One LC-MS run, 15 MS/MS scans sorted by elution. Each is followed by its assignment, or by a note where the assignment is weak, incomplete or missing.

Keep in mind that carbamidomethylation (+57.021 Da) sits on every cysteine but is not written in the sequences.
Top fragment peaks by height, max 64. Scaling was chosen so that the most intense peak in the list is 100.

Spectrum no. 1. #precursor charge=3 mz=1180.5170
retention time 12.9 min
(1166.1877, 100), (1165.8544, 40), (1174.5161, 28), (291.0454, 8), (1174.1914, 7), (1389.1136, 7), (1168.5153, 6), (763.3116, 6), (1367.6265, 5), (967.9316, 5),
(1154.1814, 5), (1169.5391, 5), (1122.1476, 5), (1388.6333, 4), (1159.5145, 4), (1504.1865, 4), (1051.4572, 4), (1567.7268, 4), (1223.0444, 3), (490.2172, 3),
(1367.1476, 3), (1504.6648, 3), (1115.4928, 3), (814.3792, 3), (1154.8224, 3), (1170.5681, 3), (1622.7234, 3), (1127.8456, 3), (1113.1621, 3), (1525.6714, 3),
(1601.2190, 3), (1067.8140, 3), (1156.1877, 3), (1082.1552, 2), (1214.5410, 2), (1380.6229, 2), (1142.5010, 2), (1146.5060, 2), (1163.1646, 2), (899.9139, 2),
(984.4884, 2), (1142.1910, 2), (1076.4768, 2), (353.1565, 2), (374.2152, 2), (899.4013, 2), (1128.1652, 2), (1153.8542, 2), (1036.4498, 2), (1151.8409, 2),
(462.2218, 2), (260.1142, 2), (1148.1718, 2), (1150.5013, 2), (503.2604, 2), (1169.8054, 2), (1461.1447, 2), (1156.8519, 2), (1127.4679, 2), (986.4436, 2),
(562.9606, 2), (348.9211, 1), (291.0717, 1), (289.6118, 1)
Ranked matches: {"ASHGHSADSSRQ(deam)SGTHHTESSSHGQAVSSHEQAR isolated at M+1": "likely", "ASHGHSADSSRQSGTHHTESSSHGQAVSSHEQAR isolated at M+2": "long shot"}
A deamidated peptide is hard to tell from a heavier isotope of the unmodified one.
Protein's organism: Homo sapiens
Annotated peaks, taking the likeliest candidate: b4 = 353.1565 | y3 = 374.2152 | a5 = 462.2218 | b5 = 490.2172 | y4 = 503.2604 | b8 = 763.3116 | y7 = 814.3792 | y17++ = 899.4013 | y18++ = 967.9316 | y9 = 984.4884 | y19++ = 1036.4498 | y21++ = 1115.4928 | y22-NH3++ = 1150.5013 | precursor-H2O+++ = 1174.1914 | precursor-NH3+++ = 1174.5161 | y23-H2O++ = 1214.5410 | y26++ = 1388.6333 | y15 = 1567.7268

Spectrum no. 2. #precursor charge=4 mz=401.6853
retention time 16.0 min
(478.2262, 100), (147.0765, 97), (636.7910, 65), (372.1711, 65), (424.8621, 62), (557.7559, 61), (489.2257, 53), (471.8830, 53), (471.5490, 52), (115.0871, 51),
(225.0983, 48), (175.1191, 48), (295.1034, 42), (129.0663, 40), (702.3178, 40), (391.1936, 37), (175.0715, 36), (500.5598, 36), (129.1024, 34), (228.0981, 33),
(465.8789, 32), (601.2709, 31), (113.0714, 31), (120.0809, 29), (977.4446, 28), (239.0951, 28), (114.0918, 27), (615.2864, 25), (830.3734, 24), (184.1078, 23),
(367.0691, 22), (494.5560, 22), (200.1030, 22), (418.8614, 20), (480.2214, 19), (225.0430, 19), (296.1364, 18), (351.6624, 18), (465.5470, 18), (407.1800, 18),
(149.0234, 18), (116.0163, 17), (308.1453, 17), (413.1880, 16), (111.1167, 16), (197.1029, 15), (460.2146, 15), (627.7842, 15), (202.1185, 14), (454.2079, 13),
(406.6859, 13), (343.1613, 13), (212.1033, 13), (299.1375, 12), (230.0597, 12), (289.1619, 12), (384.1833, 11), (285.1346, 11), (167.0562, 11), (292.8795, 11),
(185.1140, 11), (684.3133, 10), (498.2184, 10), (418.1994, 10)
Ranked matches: {"SSR(cit)ASHFQSHSSER": "very likely"}
Modifications: citrullination on R3; Explained intensity: 56%; Protein's organism: Homo sapiens; Stretches of unproven order: S12-E13
Annotated peaks: Imm-F = 120.0809 | a2 = 147.0765 | b2 = 175.0715 | y1 = 175.1191 | int(SH-CO) = 197.1029 | int(SH) = 225.0983 | int(HF) = 285.1346 | int(ASH) = 296.1364 | y5-H2O++ = 299.1375 | y5++ = 308.1453 | y6++ = 351.6624 | y9+++ = 372.1711 | y3 = 391.1936 | y7-H2O++ = 406.6859 | y7-NH3++ = 407.1800 | y11+++ = 424.8621 | y4-H2O = 460.2146 | y4 = 478.2262 | y8-H2O++ = 480.2214 | y8++ = 489.2257 | y9++ = 557.7559 | y10++ = 601.2709 | y5 = 615.2864 | y11-H2O++ = 627.7842 | y11++ = 636.7910 | y6-H2O = 684.3133 | y6 = 702.3178 | y7 = 830.3734 | y8 = 977.4446

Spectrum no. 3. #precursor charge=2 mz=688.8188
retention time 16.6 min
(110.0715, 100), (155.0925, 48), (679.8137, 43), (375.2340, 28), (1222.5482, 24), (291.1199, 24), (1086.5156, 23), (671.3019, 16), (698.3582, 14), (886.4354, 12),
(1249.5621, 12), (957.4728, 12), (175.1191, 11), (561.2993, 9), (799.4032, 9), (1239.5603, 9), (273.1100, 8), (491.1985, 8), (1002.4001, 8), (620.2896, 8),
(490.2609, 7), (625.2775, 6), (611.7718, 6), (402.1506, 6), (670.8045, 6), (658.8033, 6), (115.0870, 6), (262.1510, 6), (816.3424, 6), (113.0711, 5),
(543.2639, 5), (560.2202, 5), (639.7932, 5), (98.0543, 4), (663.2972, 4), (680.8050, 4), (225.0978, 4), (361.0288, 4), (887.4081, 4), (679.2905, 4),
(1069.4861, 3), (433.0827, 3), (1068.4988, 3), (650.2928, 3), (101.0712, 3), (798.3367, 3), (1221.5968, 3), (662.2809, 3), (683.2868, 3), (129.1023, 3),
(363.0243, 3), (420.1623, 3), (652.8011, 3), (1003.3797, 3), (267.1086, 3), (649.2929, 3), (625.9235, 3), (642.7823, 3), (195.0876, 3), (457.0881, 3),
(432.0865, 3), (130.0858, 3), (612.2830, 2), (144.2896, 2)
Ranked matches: {"HH(ox)EASTHADISR": "likely"}
Annotated peaks: Imm-H = 110.0715 | y1 = 175.1191 | y2 = 262.1510 | b2-H2O = 273.1100 | b2 = 291.1199 | y3 = 375.2340 | b3-H2O = 402.1506 | b3 = 420.1623 | y4 = 490.2609 | b4 = 491.1985 | b5-H2O = 560.2202 | y5 = 561.2993 | y11-NH3++ = 611.7718 | y11++ = 620.2896 | precursor-H2O++ = 679.8137 | y6 = 698.3582 | y7 = 799.4032 | b7 = 816.3424 | y8 = 886.4354 | y9 = 957.4728 | b9 = 1002.4001 | y10-H2O = 1068.4988 | y10-NH3 = 1069.4861 | y10 = 1086.5156 | y11-NH3 = 1222.5482 | y11 = 1239.5603

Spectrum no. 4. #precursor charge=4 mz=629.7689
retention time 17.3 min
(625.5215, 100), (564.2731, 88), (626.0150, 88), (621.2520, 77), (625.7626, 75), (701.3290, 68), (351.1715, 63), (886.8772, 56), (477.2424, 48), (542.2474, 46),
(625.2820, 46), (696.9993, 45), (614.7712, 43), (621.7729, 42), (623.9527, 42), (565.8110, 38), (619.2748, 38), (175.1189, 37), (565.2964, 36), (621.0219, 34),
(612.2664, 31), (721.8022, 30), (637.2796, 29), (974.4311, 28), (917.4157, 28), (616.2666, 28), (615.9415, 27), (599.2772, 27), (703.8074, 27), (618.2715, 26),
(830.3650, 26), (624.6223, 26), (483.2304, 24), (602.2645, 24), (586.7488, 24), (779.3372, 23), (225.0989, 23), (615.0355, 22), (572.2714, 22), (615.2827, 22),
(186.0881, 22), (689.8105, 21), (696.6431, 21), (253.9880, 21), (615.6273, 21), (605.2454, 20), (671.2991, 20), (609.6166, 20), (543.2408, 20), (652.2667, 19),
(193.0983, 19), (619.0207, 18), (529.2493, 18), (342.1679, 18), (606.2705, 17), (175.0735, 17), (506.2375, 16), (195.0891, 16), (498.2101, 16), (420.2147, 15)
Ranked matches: {"VSQDRDSEGHSEDSERHSGSASR isolated at M+1": "toss-up", "VSQ(deam)DRDSEGHSEDSERHSGSASR": "long shot"}
A deamidated peptide is hard to tell from a heavier isotope of the unmodified one.
Protein's organism: Homo sapiens
Annotated peaks, taking the likeliest candidate: y1 = 175.1189 | y7-H2O++ = 342.1679 | y7++ = 351.1715 | y4 = 420.2147 | y5 = 477.2424 | y6 = 564.2731 | b6 = 701.3290 | b13++ = 721.8022 | b9 = 974.4311

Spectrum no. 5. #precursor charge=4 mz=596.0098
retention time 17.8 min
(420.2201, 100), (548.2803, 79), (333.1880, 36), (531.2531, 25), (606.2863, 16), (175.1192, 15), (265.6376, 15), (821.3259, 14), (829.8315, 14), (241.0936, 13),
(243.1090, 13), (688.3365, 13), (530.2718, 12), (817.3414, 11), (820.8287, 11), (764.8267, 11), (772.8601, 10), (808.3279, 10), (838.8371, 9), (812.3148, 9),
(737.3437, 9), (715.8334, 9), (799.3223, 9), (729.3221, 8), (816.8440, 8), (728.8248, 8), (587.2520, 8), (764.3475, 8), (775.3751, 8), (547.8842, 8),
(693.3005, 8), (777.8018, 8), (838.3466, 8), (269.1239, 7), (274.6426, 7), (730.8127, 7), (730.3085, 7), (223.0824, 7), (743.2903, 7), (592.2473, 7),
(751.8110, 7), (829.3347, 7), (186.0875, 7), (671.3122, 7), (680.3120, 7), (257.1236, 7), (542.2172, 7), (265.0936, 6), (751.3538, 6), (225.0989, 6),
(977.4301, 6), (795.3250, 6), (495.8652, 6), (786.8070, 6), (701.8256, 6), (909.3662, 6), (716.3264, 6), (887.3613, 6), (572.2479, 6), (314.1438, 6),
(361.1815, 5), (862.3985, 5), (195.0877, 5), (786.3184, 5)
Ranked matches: {"SHDEDRASHGHSADSSRQ(deam)SGTR": "likely"}
Annotated peaks: y1 = 175.1192 | b2 = 225.0989 | y3 = 333.1880 | y4 = 420.2201 | y5-H2O = 531.2531 | y6-NH3 = 688.3365 | b14-NH3++ = 743.2903 | b14++ = 751.8110 | y7-NH3 = 775.3751 | b15-H2O++ = 786.3184 | b15-NH3++ = 786.8070 | b15++ = 795.3250 | b16-H2O++ = 829.8315 | b16++ = 838.8371 | y8-NH3 = 862.3985 | y9-NH3 = 977.4301

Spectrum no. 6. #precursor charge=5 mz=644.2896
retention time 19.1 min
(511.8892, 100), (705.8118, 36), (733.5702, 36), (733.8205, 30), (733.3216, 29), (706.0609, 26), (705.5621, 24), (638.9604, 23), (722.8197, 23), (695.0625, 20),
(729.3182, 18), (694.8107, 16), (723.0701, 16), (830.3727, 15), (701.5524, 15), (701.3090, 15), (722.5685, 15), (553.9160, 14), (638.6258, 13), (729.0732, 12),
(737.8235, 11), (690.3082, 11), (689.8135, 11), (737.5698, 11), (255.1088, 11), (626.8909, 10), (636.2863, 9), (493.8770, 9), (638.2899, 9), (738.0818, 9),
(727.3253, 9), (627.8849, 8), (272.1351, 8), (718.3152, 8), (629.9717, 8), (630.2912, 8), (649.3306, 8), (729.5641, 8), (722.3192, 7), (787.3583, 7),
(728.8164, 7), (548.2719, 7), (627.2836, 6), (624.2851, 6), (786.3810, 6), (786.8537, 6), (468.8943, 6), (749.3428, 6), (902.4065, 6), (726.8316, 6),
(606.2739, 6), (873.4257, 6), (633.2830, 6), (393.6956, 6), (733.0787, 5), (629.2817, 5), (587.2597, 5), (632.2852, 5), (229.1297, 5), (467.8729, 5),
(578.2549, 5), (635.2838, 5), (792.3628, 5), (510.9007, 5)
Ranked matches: {"GGRQGSYHEQSVDR(cit)SGHSGSHHSHTTSQGR": "long shot", "GGR(cit)QGSYHEQSVDRSGHSGSHHSHTTSQGR": "long shot"}
Localization is not certain.
Annotated peaks, taking the likeliest candidate: b6++ = 272.1351 | y7++ = 393.6956 | b13+++ = 467.8729 | y5 = 548.2719 | y16+++ = 553.9160 | y17+++ = 606.2739 | b12-NH3++ = 635.2838 | y6 = 649.3306 | y13++ = 689.8135 | b13++ = 701.3090 | y21+++ = 749.3428 | y7 = 786.3810 | y15++ = 786.8537 | y15++ isotope = 787.3583 | y22+++ = 792.3628 | y16++ = 830.3727 | y8 = 873.4257

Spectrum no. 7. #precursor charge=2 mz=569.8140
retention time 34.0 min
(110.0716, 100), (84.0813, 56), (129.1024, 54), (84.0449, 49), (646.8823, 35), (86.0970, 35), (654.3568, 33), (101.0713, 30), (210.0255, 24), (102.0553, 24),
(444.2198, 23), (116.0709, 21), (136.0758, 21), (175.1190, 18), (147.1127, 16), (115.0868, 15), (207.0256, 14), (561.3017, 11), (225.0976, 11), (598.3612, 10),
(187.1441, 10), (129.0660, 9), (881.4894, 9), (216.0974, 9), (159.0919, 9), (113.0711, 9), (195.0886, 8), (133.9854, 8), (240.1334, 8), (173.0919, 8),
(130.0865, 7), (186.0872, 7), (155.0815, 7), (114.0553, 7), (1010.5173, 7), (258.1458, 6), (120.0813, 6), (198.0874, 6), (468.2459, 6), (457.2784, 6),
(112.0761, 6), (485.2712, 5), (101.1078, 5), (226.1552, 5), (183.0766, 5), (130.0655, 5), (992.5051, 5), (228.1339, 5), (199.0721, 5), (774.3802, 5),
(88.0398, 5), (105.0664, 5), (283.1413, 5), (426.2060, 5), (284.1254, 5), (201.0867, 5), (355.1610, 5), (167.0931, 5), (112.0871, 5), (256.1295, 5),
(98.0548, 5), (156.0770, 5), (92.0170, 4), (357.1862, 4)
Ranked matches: {"KENLPISGH(ox)K": "likely"}
Annotated peaks: Imm-E-H2O = 84.0449 | Imm-K-NH3 = 84.0813 | Imm-L/I = 86.0970 | a1 = 101.1078 | Imm-E = 102.0553 | Imm-H = 110.0716 | y1-H2O = 129.1024 | y1-NH3 = 130.0865 | y1 = 147.1127 | b2-H2O = 240.1334 | b2 = 258.1458 | y2-NH3 = 283.1413 | b3-NH3 = 355.1610 | y3 = 357.1862 | y4-H2O = 426.2060 | y4 = 444.2198 | a4 = 457.2784 | b4-NH3 = 468.2459 | b4 = 485.2712 | precursor-NH3++ = 561.3017 | y6 = 654.3568 | y8 = 881.4894 | b9 = 992.5051 | y9 = 1010.5173

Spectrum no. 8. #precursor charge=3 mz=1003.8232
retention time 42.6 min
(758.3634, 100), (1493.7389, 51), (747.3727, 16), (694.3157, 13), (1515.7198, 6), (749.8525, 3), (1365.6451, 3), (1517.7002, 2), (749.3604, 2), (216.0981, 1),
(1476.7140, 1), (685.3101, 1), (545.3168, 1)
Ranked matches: no peptide assigned

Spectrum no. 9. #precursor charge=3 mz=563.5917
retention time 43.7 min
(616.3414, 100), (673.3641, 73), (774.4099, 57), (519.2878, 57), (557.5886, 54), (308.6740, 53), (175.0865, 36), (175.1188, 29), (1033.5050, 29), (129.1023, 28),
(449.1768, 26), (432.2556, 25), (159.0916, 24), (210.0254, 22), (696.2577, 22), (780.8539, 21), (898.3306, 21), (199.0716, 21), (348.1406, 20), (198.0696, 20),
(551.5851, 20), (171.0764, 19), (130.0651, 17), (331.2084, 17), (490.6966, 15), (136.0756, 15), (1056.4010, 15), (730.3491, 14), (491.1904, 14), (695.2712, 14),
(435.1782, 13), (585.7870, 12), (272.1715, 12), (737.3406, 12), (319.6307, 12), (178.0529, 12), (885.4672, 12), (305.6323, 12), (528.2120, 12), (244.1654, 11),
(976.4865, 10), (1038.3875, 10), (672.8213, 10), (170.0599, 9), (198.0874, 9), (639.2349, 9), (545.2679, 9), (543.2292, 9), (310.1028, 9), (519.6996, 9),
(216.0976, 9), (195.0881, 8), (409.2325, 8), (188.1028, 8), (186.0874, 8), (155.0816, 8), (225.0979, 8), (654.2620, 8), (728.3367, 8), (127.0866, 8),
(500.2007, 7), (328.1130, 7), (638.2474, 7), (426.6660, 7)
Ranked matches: {"QSESSHGW(ox)TGPSTGVR": "very likely"}
Modifications: oxidation on W8; Explained intensity: 68%; Protein's organism: Homo sapiens; Stretches of unproven order: G14-V15
Annotated peaks: int(GP-CO) = 127.0866 | int(GP) = 155.0816 | Imm-W = 159.0916 | y1 = 175.1188 | a2 = 188.1028 | int(HG) = 195.0881 | b2-H2O = 198.0874 | b2-NH3 = 199.0716 | b2 = 216.0976 | int(SH) = 225.0979 | y6++ = 308.6740 | b6-H2O++ = 319.6307 | b3-NH3 = 328.1130 | y3 = 331.2084 | b7-H2O++ = 348.1406 | y4 = 432.2556 | b8-H2O++ = 449.1768 | y5 = 519.2878 | b10-H2O++ = 528.2120 | precursor-H2O+++ = 557.5886 | y11++ = 585.7870 | y6 = 616.3414 | b6-H2O = 638.2474 | b6-NH3 = 639.2349 | y13++ = 672.8213 | y7 = 673.3641 | b7-H2O = 695.2712 | b7-NH3 = 696.2577 | y14-H2O++ = 728.3367 | y14++ = 737.3406 | y8 = 774.4099 | y15++ = 780.8539 | b8-NH3 = 898.3306 | y9 = 976.4865 | y10 = 1033.5050 | b10-NH3 = 1056.4010

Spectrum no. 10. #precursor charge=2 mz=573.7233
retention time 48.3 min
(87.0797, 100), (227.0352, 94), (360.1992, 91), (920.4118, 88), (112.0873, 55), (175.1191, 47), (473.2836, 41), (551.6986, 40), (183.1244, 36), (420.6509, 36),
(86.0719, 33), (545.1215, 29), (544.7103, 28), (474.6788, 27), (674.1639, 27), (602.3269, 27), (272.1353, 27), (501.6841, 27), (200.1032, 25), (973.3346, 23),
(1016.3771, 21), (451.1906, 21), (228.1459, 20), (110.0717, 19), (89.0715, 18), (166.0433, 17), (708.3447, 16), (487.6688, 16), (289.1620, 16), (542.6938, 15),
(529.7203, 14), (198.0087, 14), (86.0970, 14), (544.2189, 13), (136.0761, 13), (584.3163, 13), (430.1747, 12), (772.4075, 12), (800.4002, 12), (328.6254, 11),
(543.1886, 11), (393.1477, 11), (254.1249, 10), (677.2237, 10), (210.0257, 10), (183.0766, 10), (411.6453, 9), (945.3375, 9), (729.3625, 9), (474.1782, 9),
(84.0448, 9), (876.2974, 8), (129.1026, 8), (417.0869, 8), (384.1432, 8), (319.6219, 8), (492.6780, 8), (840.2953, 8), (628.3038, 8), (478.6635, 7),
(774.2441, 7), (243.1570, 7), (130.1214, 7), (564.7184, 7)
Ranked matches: {"AQYEEIANR and an iron(III) ion in place of three protons (+52.911 Da), position not fixed by the fragments": "very likely"}
Protein's organism: Homo sapiens
Annotated peaks: Imm-E-H2O = 84.0448 | Imm-L/I = 86.0970 | Imm-R-NH3 = 112.0873 | Imm-Y = 136.0761 | y1 = 175.1191 | b2-NH3 = 183.0766 | b2 = 200.1032 | y2-NH3 = 272.1353 | y2 = 289.1620 | y3 = 360.1992 | y4 = 473.2836 | y7++ = 474.1782 | b4 = 545.1215 | precursor-H2O++ = 564.7184 | y5-H2O = 584.3163 | y5 = 602.3269 | b5 = 674.1639

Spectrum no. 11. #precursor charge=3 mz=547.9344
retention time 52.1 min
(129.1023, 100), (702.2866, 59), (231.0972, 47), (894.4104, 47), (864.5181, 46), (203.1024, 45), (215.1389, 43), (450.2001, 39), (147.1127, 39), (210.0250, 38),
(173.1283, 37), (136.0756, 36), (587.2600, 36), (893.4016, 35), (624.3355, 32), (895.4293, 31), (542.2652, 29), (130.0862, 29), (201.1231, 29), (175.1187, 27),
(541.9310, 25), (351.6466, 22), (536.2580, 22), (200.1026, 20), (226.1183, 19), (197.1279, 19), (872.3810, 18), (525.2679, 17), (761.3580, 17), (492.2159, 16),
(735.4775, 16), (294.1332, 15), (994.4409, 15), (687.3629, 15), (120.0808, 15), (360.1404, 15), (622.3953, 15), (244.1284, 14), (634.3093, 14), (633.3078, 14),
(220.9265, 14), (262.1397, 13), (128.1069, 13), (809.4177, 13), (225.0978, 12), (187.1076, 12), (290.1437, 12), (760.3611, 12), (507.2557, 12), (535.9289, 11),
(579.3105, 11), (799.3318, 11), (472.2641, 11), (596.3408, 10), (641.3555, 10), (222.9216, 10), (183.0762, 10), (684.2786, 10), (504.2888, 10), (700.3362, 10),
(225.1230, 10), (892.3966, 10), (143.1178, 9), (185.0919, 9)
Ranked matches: {"ELDKGVQGLN(deam)HGMDK": "near certain"}
Modifications: deamidation on N10; Explained intensity: 41%; Protein's organism: Homo sapiens; Stretches of unproven order: E1-L2, D3-L9, G12-M13
Annotated peaks: y1-H2O = 129.1023 | y1-NH3 = 130.0862 | y1 = 147.1127 | a2 = 215.1389 | b2-H2O = 225.1230 | y2-H2O = 244.1284 | y2 = 262.1397 | y5++ = 294.1332 | y6++ = 351.6466 | y4 = 450.2001 | y9-NH3++ = 492.2159 | b5-H2O = 525.2679 | precursor-H2O+++ = 541.9310 | precursor-H2O+++ isotope = 542.2652 | y5 = 587.2600 | b6-H2O = 624.3355 | y12-NH3++ = 634.3093 | y6-H2O = 684.2786 | y13++ = 700.3362 | y6 = 702.2866 | b8-H2O = 809.4177

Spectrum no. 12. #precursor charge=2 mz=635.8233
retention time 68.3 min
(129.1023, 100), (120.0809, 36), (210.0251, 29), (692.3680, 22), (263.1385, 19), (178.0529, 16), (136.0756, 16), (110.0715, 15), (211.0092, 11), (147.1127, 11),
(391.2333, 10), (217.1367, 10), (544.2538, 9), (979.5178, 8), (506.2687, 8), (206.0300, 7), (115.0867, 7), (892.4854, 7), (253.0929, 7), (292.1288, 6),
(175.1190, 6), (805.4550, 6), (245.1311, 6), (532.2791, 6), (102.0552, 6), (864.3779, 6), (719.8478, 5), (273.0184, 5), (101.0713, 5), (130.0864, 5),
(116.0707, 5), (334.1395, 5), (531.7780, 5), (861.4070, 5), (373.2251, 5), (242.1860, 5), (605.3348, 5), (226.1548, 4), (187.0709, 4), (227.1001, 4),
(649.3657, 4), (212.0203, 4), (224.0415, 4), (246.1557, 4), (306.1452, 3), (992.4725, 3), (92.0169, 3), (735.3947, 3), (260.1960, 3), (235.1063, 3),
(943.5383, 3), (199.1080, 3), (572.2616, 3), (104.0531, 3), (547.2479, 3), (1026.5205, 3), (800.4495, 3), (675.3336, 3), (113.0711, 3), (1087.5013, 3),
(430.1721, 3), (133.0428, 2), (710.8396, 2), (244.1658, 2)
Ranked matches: {"SGFSSISVSR(cit)SR": "very likely"}
Modifications: citrullination on R10; Explained intensity: 20%; Stretches of unproven order: S1-F3, S9-S11
Annotated peaks: Imm-F = 120.0809 | y1 = 175.1190 | b3 = 292.1288 | y4 = 506.2687 | y5 = 605.3348 | y6 = 692.3680 | y7 = 805.4550 | y8 = 892.4854 | y9 = 979.5178 | b10-NH3 = 992.4725

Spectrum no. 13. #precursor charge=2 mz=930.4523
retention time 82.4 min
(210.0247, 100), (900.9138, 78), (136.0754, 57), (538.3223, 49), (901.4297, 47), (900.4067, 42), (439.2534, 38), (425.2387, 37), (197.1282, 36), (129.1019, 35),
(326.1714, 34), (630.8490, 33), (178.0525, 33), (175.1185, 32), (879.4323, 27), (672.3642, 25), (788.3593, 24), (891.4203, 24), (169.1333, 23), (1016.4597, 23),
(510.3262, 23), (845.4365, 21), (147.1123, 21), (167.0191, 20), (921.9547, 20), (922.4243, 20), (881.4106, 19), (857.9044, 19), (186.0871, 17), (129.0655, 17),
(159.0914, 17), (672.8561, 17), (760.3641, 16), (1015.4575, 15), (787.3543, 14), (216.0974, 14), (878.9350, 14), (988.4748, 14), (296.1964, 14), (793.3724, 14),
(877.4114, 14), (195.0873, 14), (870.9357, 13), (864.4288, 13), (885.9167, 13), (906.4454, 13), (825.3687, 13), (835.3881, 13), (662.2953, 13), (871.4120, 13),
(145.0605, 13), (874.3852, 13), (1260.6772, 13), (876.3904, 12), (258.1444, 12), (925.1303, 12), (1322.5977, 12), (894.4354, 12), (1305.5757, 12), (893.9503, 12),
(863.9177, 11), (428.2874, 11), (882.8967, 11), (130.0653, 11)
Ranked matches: {"VPVELPVEVPSKQEEK plus an iron(III) ion in place of three protons (+52.911 Da), site not determined": "toss-up"}
Annotated peaks: y1-H2O = 129.1019 | y1 = 147.1123 | a2 = 169.1333 | b2 = 197.1282 | y2-H2O = 258.1444 | b3 = 296.1964 | b4 = 425.2387 | a5 = 510.3262 | b5 = 538.3223 | y7 = 845.4365 | b9 = 1015.4575

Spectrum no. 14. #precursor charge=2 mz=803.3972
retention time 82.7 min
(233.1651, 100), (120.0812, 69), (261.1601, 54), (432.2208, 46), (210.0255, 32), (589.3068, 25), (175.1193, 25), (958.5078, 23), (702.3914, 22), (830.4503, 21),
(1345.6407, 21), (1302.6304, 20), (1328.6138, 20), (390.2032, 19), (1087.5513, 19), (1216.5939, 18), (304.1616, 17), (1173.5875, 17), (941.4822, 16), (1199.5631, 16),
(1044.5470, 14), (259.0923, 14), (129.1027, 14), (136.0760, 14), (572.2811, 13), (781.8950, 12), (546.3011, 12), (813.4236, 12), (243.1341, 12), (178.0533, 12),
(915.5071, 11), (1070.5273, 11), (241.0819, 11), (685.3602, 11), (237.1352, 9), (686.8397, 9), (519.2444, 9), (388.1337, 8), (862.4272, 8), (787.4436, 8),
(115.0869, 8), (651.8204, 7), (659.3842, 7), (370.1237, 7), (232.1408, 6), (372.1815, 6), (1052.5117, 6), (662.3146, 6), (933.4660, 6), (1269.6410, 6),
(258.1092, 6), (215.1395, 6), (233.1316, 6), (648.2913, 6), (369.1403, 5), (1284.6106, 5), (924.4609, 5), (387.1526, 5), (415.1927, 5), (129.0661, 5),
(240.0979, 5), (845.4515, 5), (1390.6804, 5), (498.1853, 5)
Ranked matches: {"FLEEEQQLR(cit)QER": "very likely"}
Modifications: citrullination on R9; Explained intensity: 73%; Protein's organism: Homo sapiens; Stretches of unproven order: F1-L2
Annotated peaks: Imm-F = 120.0812 | y1 = 175.1193 | int(LE-CO) = 215.1395 | a2 = 233.1651 | int(EQ-H2O) = 240.0979 | int(EE-H2O) = 241.0819 | int(LE) = 243.1341 | int(EQ) = 258.1092 | int(EE) = 259.0923 | b2 = 261.1601 | y2 = 304.1616 | int(EEQ-H2O) = 369.1403 | int(EEE-H2O) = 370.1237 | int(EEQ) = 387.1526 | int(EEE) = 388.1337 | b3 = 390.2032 | y3-NH3 = 415.1927 | y3 = 432.2208 | b4 = 519.2444 | y4-NH3 = 572.2811 | y4 = 589.3068 | b5 = 648.2913 | b10++ = 651.8204 | y5-NH3 = 685.3602 | y5 = 702.3914 | y6-NH3 = 813.4236 | y6 = 830.4503 | y7-NH3 = 941.4822 | y7 = 958.5078 | y8-NH3 = 1070.5273 | y8 = 1087.5513 | y9-NH3 = 1199.5631 | y9 = 1216.5939 | b10 = 1302.6304 | y10-NH3 = 1328.6138 | y10 = 1345.6407

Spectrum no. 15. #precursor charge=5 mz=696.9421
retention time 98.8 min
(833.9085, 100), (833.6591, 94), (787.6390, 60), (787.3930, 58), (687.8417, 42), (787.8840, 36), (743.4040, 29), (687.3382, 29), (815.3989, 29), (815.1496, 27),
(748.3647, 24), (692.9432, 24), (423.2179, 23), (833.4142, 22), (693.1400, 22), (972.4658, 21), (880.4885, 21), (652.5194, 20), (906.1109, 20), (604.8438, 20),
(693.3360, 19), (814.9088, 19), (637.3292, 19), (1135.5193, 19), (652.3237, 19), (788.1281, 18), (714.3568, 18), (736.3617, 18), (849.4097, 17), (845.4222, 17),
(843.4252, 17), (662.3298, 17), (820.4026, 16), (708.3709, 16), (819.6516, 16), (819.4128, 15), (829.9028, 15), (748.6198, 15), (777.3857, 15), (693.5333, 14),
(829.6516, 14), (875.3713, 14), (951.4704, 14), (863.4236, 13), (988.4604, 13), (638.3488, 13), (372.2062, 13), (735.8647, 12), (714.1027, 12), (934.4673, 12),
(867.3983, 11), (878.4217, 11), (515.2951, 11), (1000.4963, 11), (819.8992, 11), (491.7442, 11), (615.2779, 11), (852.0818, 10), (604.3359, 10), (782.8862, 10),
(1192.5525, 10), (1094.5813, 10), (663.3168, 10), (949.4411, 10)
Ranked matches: {"FGQGVHHGLSEGWKETEKFGQGVHHAASQFGK isolated at M+3": "toss-up", "FGQ(deam)GVHHGLSEGWKETEKFGQGVHHAASQFGK isolated at M+2": "toss-up"}
A deamidated peptide is hard to tell from a heavier isotope of the unmodified one.
Protein's organism: Homo sapiens
Annotated peaks, taking the likeliest candidate: y8++ = 423.2179 | y9++ = 491.7442 | y6 = 637.3292 | y13++ = 662.3298 | precursor-NH3^5 = 692.9432 | precursor-NH3^5 isotope = 693.1400 | precursor-NH3^5 2nd isotope = 693.3360 | precursor-NH3^5 3rd isotope = 693.5333 | y7 = 708.3709 | y14++ = 735.8647 | y14++ isotope = 736.3617 | y8 = 845.4222 | b16-NH3++ = 867.3983 | b24+++ = 878.4217 | y26+++ = 951.4704 | b28+++ = 1000.4963

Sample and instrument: Material from Homo sapiens was analysed. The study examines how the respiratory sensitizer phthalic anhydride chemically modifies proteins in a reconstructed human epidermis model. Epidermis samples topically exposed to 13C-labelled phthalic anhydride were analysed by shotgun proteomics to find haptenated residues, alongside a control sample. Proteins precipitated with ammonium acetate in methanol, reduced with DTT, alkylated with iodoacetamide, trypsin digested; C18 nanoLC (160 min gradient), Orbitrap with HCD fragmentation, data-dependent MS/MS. Proteolytic enzyme: trypsin. These spectra were measured on Q Exactive HF.